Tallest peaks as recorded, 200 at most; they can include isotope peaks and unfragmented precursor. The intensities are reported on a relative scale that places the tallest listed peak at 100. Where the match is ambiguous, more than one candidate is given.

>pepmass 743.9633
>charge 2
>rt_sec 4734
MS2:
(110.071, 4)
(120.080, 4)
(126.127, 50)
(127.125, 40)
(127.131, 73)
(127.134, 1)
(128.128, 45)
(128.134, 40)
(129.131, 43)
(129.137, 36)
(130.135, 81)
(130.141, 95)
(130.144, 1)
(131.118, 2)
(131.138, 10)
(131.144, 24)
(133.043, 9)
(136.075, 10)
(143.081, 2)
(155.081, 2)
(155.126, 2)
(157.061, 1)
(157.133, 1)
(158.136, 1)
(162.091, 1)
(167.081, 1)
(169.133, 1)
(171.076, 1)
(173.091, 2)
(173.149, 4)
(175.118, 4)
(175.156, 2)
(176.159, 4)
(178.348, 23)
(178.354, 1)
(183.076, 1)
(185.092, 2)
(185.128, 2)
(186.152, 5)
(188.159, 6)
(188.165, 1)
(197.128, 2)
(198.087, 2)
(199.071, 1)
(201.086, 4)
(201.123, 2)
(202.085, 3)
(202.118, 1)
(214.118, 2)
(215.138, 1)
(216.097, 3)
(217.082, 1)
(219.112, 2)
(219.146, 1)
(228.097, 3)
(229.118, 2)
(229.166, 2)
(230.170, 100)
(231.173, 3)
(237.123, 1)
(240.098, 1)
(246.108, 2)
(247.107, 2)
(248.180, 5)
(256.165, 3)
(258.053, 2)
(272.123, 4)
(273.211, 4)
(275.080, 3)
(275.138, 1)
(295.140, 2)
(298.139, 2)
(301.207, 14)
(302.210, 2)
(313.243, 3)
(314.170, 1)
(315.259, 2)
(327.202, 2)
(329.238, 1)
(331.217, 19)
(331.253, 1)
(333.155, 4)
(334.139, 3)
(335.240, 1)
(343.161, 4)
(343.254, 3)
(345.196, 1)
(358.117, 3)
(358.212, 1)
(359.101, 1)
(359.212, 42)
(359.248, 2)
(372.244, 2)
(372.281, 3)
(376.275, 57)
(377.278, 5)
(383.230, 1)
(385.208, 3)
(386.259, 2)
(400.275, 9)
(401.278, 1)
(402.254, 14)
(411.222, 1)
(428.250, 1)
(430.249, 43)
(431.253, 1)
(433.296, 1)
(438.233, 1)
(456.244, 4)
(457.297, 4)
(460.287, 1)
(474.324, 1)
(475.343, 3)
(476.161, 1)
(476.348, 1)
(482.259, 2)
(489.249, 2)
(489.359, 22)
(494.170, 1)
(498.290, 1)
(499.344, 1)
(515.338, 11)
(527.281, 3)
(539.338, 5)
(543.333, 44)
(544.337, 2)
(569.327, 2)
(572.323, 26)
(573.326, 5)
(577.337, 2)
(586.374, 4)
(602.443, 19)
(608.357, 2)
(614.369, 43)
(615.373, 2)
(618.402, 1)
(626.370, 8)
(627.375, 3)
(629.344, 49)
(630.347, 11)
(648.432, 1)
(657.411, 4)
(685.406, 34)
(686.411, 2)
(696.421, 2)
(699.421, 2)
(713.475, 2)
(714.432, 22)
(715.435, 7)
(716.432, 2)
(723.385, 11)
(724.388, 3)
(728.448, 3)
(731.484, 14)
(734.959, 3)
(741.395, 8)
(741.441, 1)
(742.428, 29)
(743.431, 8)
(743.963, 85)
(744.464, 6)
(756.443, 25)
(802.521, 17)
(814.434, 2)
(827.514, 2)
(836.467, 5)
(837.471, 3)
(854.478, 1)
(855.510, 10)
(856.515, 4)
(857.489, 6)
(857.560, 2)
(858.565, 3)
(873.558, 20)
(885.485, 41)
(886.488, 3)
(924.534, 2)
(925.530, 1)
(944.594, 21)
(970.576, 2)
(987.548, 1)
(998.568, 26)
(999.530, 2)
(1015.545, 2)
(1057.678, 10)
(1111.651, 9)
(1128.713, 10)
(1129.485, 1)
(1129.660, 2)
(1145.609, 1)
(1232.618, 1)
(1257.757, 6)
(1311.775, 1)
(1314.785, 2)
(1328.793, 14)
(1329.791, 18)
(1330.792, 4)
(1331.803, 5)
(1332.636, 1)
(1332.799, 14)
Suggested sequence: [+229.1629]-EALAAAELLK[+229.1629] (very strong, 99%)
Explained intensity: 71% | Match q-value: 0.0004 | From protein: Transketolase (TKT, P29401) | Protein positions: 514-523 | Organism: Homo sapiens | Precursor neutral mass: 1485.912 Da | Cleavage: one end was not made by the enzyme | Order taken from the database: none
Assignments: 230.170 whole tag; 130.141 tag reporter; 743.963 p^2; 130.135 tag reporter; 127.131 tag reporter; 376.275 y1; 126.127 tag reporter; 128.128 tag reporter; 543.333 b3; 129.131 tag reporter; 430.249 b2; 614.369 b4; 359.212 b1; 885.485 b7; 128.134 tag reporter; 127.125 tag reporter; 129.137 tag reporter; 685.406 b5; 998.568 b8; 756.443 b6; 131.144 tag reporter; 489.359 y2; 944.594 y7; 873.558 y6; 602.443 y3; 331.217 a1; 802.521 y5; 402.254 a2; 731.484 y4; 515.338 a3; 1057.678 y8; 1128.713 y9; 131.138 tag reporter; 1111.651 b9; 744.464 p^2 isotope; 857.489 a7; 377.278 y1 isotope; 586.374 a4; 272.123 int. AAE; 343.161 int. AAAE; 201.086 int. AE; 657.411 a5; 231.173 whole tag isotope; 734.959 p-H2O^2; 728.448 a6; 385.208 int. AAEL; 886.488 b7 isotope; 256.165 int. ALA; 686.411 b5 isotope; 359.248 y1-NH3; 713.475 y4-H2O; 143.081 int. AA; 544.337 b3 isotope; 970.576 a8; 185.128 int. AL; 214.118 int. AAA; 327.202 int. ALAA; 173.091 int. AE-CO; 615.373 b4 isotope; 314.170 int. AEL; 127.134 tag reporter; 431.253 b2 isotope; 130.144 tag reporter; 183.076 int. AE-H2O; 157.133 int. AL-CO

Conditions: Species in the dataset: Homo sapiens and Mus musculus. Cryo-pulverized tumors lysed in 8M urea, LysC/trypsin digested, TMT11 labelled, high-pH RP fractionated (96 to 25 fractions); Fe-NTA phosphopeptide enrichment; Easy-nLC 1200 with Orbitrap Fusion Lumos, HCD. Recorded for this sample: material: patient-derived xenograft tumor; clinical group: ER-positive breast cancer; fraction: 05. Cleavage enzyme: trypsin. For these spectra the fragmentation method was HCD.